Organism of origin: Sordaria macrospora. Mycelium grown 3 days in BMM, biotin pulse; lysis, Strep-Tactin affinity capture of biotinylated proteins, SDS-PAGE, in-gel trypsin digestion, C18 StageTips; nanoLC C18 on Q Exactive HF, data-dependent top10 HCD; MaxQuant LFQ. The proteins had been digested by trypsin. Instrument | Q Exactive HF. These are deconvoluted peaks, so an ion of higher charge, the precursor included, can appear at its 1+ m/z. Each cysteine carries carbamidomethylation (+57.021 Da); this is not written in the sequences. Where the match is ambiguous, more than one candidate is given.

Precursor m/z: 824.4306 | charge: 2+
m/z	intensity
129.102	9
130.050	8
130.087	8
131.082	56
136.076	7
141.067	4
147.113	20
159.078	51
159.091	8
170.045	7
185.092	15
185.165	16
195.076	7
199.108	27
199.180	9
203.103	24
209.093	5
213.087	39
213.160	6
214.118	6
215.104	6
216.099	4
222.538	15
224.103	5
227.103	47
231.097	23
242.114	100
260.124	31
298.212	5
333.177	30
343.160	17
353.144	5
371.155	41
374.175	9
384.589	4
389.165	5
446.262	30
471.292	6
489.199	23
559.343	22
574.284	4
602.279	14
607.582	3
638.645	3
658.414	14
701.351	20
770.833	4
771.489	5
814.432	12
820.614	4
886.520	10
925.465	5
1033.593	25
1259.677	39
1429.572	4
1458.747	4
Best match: SATEPEFDIVIIGEK, probability 0.99
Mods: none
Chemical formula: C74H118N16O26
Precursor error: +3.8 ppm
Intensity explained: 80%
Neutral mass: 1646.847 Da
Order not fixed by the main ion series: S1-A2, P5-E6, G13-E14
Fragment assignments: 129.10 [y1-H2O], 130.09 [y1-NH3], 131.08 [a2], 141.07 [b2-H2O], 147.11 [y1], 159.08 [b2], 185.17 [int(IV-CO)], 199.11 [int(EP-CO)], 203.10 [int(TE-CO)], 209.09 [int(EP-H2O)], 213.09 [int(TE-H2O)], 213.16 [int(IV)], 227.10 [int(EP)], 231.10 [int(TE)], 242.11 [b3-H2O], 260.12 [b3], 333.18 [y3], 371.16 [b4-H2O], 389.17 [b4], 446.26 [y4], 489.20 [int(PEFD)], 559.34 [y5], 602.28 [int(PEFDI)], 658.41 [y6], 701.35 [int(PEFDIV)], 771.49 [y7], 886.52 [y8], 1033.59 [y9], 1259.68 [y11]